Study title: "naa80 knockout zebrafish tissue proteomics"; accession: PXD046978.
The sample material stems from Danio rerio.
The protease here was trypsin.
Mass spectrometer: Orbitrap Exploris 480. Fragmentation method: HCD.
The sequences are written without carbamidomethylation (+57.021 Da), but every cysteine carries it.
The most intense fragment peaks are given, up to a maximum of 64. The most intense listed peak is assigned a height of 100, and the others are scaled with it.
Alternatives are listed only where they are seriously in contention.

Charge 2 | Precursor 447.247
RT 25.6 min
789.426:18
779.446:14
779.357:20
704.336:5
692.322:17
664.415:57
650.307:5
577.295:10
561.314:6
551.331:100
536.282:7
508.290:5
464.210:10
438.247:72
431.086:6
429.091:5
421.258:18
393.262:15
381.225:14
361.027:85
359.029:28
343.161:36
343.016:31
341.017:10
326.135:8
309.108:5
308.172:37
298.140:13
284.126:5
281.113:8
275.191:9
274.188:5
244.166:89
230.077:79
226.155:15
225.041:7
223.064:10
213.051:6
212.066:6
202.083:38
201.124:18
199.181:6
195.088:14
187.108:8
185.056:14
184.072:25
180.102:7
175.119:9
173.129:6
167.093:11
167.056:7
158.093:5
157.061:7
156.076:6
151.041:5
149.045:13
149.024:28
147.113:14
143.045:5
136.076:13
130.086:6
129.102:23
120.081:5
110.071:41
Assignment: NDLLGHPK
Estimated confidence: high
Competing matches: -
Elemental formula: C39H64N12O12
Calculated mass: 892.4767 Da
Intensity explained: 57%
Cleavages seen: 7 of 7
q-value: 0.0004
Peptide ends: one end was not made by the enzyme
Stretches of unproven order: none
Assigned peaks:
H immonium	110.071
y1-H2O	129.102
y1-NH3	130.086
y1	147.113
GH-CO internal	167.093
GH internal	195.088
a2	202.083
b2-H2O	212.066
b2-NH3	213.051
y2-H2O	226.155
b2	230.077
y2	244.166
LGH internal	308.172
b3-NH3	326.135
b3	343.161
y3	381.225
LLGH internal	421.258
y4	438.247
y5	551.331
y6	664.415
y7	779.446